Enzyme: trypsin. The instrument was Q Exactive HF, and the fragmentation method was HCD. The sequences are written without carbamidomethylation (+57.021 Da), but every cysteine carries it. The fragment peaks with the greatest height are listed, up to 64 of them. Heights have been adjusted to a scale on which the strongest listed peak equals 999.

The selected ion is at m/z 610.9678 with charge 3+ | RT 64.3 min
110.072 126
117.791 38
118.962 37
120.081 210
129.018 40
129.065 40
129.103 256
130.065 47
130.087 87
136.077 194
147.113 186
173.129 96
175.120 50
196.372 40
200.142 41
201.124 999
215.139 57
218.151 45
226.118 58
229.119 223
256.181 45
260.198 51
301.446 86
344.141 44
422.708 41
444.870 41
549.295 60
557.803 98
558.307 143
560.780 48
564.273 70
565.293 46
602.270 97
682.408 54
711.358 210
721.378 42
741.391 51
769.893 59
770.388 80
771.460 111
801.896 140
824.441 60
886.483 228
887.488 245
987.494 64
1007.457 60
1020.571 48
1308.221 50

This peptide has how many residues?
15 amino acid residues.

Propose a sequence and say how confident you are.
DLSRPQM(ox)YLFGCSLK
Confidence: high, 99%

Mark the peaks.
147.113 [y1] | 260.198 [y2] | 564.273 [y5] | 711.358 [y6] | 824.441 [y7] | 987.494 [y8] | 801.896 [y13 2+] | 229.119 [b2] | 422.708 [b7 2+] | 1007.457 [b8] | 560.780 [b9 2+] | 129.103 [y1-H2O] | 130.087 [y1-NH3] | 769.893 [y13-CH4SO 2+] | 201.124 [a2] | 226.118 [int PQ] | 120.081 [immonium F] | 136.077 [immonium Y]

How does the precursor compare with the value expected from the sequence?
Calculation gives m/z 610.9674, hence an error of +0.6 ppm.

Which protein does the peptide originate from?
Nucleophosmin (npm1b, Q566X7), residues 16 to 30.

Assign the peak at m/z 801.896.
m/z 801.896 corresponds to y13 2+, i.e. the last 13 residues (SRPQMYLFGCSLK), charge 2+.

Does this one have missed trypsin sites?
None were missed.